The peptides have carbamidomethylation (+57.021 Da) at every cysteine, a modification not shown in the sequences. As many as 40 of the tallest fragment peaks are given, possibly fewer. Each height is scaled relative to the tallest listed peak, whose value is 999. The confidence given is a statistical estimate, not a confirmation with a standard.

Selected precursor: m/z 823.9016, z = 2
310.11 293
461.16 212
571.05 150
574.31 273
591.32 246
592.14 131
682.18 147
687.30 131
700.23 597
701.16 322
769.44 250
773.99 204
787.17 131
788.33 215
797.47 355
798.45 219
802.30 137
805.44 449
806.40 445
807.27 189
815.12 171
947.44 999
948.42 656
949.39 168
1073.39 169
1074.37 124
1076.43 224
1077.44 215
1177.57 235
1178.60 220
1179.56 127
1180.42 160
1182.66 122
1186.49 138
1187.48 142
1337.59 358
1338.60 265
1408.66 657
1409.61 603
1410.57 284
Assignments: b3 = 310.11; y4 = 461.16; b5 = 571.05; y5 = 574.31; b6-H2O = 682.18; y6 = 687.30; b6 = 700.23; b6 isotope = 701.16; b7 = 797.47; b7 isotope = 798.45; prec-H2O^2+ = 815.12; y8 = 947.44; y8 isotope = 948.42; b9 = 1073.39; b9 isotope = 1074.37; y9 = 1076.43; y10 = 1177.57; y10 isotope = 1178.60; b10 = 1186.49; y11 = 1337.59; y11 isotope = 1338.60; y12 = 1408.66; y12 isotope = 1409.61
Call: THACTEPYIIATNR 0.99
PTMs: only the fixed ones
Formula: C70H111N21O23S
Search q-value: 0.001
Precursor neutral mass: 1645.789 Da

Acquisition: Peptides were produced with trypsin as the protease. Fragmentation method: CID. Fragment m/z values are accurate only to about 0.5.